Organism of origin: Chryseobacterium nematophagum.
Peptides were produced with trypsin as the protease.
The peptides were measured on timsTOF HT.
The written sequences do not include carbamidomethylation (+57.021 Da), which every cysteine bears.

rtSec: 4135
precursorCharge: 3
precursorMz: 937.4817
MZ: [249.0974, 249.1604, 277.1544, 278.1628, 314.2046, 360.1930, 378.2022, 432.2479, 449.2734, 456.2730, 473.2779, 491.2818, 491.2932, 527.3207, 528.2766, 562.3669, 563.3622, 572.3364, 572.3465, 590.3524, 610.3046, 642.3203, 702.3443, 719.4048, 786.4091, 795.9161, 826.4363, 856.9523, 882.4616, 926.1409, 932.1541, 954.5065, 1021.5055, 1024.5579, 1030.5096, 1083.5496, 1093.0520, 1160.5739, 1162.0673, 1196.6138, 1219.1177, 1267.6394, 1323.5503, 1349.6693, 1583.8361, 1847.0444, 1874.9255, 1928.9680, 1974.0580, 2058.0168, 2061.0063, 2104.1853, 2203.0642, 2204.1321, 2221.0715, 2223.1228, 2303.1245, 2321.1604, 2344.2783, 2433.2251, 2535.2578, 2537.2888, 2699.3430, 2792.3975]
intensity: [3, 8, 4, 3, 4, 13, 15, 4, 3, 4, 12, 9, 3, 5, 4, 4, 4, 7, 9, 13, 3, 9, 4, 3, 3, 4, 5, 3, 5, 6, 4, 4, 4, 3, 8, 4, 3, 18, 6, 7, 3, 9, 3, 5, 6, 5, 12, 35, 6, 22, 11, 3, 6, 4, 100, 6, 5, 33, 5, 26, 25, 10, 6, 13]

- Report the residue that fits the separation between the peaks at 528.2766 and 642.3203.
  The observed gap, 114.0437, agrees with the residue mass of asparagine (N), 114.0429.

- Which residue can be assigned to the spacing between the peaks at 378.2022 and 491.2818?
  The match is leucine or isoleucine (L/I): gap 113.0796, residue mass 113.0841.

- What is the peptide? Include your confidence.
  LYTLVYESEESATKIEQALNFAYK (99%)

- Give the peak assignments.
  a(2) 249.1604; b(2) 277.1544; b(3)-H2O 360.1930; b(3) 378.2022; b(4)-H2O 473.2779; b(4) 491.2818; y(4) 528.2766; b(5)-H2O 572.3465; b(5) 590.3524; y(5) 642.3203; y(7) 826.4363; y(15)^2 856.9523; b(7) 882.4616; y(8) 954.5065; y(9) 1083.5496; y(20)^2 1160.5739; y(10) 1196.6138; y(22)^2 1267.6394; y(14) 1583.8361; y(17) 1928.9680; y(18) 2058.0168; y(19)-H2O 2203.0642; y(19) 2221.0715; y(20)-NH3 2303.1245; y(21) 2433.2251

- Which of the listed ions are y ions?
  y4, y5, y7, y8, y9, y10, y14, y15, y17, y18, y19, y20, y21 and y22.